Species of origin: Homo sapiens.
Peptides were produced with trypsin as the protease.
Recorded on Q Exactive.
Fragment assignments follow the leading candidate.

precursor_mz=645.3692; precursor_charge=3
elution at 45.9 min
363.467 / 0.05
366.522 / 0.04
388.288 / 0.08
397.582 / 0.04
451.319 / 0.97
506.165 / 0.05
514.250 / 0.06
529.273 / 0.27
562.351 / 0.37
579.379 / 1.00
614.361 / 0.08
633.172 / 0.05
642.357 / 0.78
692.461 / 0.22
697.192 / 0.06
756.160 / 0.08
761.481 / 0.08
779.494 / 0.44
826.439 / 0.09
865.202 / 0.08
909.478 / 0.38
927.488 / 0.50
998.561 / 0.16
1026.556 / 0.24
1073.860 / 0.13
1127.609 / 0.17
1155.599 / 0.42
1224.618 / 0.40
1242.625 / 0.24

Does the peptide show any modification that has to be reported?
Yes. Reportable: a TMTpro tag on K15.

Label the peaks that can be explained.
451.319 [y1 +K[+304.2071]], 579.379 [y2 +Q], 692.461 [y3 +L], 779.494 [y4 +S], 529.273 [b5], 642.357 [b6 +L], 826.439 [b8 +PS], 927.488 [b9 +T], 1026.556 [b10 +V], 1155.599 [b11 +E], 1242.625 [b12 +S], 562.351 [y2-NH3], 761.481 [y4-H2O], 909.478 [b9-H2O], 1224.618 [b12-H2O], 614.361 [a6], 998.561 [a10], 1127.609 [a11], 514.250 [int. PSTVE]

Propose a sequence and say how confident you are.
RSVGELPSTVESLQK[+304.2071] (prob. 0.99)

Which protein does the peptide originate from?
Cytoskeleton-associated protein 4 (CKAP4, Q07065), residues 491 to 505.

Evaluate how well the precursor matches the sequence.
Expected m/z 645.3674; deviation +2.7 ppm.

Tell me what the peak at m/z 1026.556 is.
Ion: b10. m/z: 1026.556. Corresponds to the first 10 residues (RSVGELPSTV), charge 1+.

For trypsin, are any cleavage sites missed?
1, C-terminal to R1.